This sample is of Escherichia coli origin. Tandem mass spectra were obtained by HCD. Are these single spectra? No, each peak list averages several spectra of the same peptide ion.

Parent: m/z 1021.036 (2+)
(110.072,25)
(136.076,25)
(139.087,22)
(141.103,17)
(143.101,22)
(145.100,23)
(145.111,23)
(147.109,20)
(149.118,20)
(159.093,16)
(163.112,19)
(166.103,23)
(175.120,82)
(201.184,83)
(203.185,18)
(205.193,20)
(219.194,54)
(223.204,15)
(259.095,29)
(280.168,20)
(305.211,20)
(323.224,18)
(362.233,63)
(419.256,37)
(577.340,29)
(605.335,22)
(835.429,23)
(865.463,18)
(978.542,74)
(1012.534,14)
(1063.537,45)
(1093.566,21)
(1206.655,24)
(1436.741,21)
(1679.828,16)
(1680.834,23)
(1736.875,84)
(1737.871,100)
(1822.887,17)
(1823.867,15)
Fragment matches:
1737.87,b13-NH3+ 13C
1736.88,b13-NH3+
175.12,y1+
978.54,y8+
362.23,b1+
1063.54,b7+
419.26,b2+
577.34,a3+
136.08,Imm-Y
1206.66,y10+
1680.83,y14+ 13C
835.43,b5+
605.34,b3+
1093.57,y9+
1436.74,y12+
305.21,intact tag
865.46,y7+
1679.83,y14+
159.09,Imm-W
1012.53,prec-NH3++
Matches:
1) (+304.21)-GGWTELDLAQTNYLR - secure, 99%
PTMs: an iTRAQ 8-plex tag on the N-terminus
Formula: C84[13C]7H141N24[15N]O28
Calculated mass: 2040.0583 Da
Matched intensity: 60%
Cleavages seen: 8 of 14
Source protein: Ribosomal large subunit pseudouridine synthase B (rluB, P37765)
Protein positions: 227-241
Protein's organism: Escherichia coli
Order not fixed by the main ion series: T4-E5, A9-L14